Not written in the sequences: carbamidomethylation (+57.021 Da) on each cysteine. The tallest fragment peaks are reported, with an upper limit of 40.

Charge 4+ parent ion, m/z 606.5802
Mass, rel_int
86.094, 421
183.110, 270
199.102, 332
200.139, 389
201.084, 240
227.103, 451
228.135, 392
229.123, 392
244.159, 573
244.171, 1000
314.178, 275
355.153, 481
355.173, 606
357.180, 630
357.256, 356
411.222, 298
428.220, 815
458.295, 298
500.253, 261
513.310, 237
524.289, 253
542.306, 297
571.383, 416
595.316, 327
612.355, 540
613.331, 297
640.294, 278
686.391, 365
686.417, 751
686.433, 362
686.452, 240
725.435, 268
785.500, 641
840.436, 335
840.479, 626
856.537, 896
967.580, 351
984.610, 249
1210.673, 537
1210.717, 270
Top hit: NLEALALDLMEPEQAVDLTLPK
Confidence: 90%
Formula: C107H179N25O36S
Precursor error: +10.4 ppm
Cleavages seen: 9 of 21
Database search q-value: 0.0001
Organism: Homo sapiens
Order not fixed by the main ion series: N1-L2, L5-D8, L9-E11, P12-V16, L20-K22
Ions assigned: 86.094 (immonium L/I), 200.139 (a2), 228.135 (b2), 357.180 (b3), 357.256 (y3), 428.220 (b4), 458.295 (y4), 571.383 (y5), 595.316 (b6-NH3), 640.294 (internal PEQAVD), 686.417 (y6), 840.436 (b8), 1210.673 (y11)

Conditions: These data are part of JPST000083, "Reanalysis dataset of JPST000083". Origin (species): Homo sapiens. Proteins were subjected to digestion with trypsin. Measured on TripleTOF 5600.